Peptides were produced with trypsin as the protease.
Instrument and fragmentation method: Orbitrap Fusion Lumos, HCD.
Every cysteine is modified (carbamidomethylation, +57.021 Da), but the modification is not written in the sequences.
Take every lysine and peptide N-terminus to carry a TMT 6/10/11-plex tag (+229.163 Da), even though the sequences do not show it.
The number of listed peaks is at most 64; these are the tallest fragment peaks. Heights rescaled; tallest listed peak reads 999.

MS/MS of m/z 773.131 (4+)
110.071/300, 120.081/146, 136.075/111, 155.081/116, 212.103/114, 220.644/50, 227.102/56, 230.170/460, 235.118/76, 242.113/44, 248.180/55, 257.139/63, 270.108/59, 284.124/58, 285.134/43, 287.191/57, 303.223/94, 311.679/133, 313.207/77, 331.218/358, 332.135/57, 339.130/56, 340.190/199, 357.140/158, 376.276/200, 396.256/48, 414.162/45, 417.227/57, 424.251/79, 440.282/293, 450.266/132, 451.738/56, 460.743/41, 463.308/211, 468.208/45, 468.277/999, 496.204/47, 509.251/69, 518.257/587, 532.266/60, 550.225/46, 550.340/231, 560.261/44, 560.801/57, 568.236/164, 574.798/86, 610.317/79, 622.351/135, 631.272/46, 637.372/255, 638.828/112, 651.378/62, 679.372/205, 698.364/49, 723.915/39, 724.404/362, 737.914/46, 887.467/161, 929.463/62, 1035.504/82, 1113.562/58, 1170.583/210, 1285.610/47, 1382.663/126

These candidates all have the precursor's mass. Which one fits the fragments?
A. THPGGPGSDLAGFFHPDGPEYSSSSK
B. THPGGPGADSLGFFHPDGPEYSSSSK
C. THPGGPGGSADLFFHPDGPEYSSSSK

A
Matched b and y ion counts: 23 for A, 19 for B and 18 for C.

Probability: 0.99
Marked peaks: {"376.276": "y1", "463.308": "y2", "550.340": "y3", "637.372": "y4", "724.404": "y5", "887.467": "y6", "1113.562": "y8", "1170.583": "y9", "1285.610": "y10", "1382.663": "y11", "331.218": "b1", "468.277": "b2", "622.351": "b4", "311.679": "b4²⁺", "679.372": "b5", "340.190": "b5²⁺", "417.227": "b7²⁺", "460.743": "b8²⁺", "1035.504": "b9", "518.257": "b9²⁺", "574.798": "b10²⁺", "610.317": "b11²⁺", "638.828": "b12²⁺", "450.266": "b2-H2O", "451.738": "b8-H2O²⁺", "509.251": "b9-H2O²⁺", "303.223": "a1", "440.282": "a2", "651.378": "a5", "155.081": "int(PG)", "212.103": "int(PGG)", "227.102": "int(PE)", "235.118": "int(HP)", "242.113": "int(PGS)", "257.139": "int(FH-CO)", "270.108": "int(PDG)", "284.124": "int(GPE)", "285.134": "int(FH)", "357.140": "int(PGSD)", "496.204": "int(PDGPE)", "110.071": "immonium H", "120.081": "immonium F", "136.075": "immonium Y", "230.170": "cleaved tag"}